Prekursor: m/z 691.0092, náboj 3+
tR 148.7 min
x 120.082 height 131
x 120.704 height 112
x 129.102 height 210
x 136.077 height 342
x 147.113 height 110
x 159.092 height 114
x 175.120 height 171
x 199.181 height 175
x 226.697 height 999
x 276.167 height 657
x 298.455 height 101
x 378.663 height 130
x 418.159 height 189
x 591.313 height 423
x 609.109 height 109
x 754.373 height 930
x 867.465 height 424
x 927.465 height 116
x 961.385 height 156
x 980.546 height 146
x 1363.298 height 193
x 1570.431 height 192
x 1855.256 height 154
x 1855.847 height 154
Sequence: C(cam)WAATTTEGLLIYSLDTR
Reliability: 0.90
PTMs: carbamidomethylation on C1; Molecular formula: C91H143N23O30S; Precursor error: -1.7 ppm; Precursor neutral mass: 2070.006 Da
Fragment annotation: 136.077 Imm-Y, 159.092 Imm-W, 175.120 y_1+, 276.167 y_2+, 418.159 b_3+, 591.313 y_5+, 754.373 y_6+, 867.465 y_7+, 980.546 y_8+

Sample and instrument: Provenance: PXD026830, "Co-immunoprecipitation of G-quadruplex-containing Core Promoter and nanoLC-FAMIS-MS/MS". Species of origin: Homo sapiens. Recorded for this sample: strain: HEK293T; material: nuclear extract; extract: pull-down with biotinylated G4-containing core promoter DNA; treatment: vehicle (DMSO). Protease: trypsin. Acquisition details: instrument Orbitrap Exploris 480, fragmentation HCD.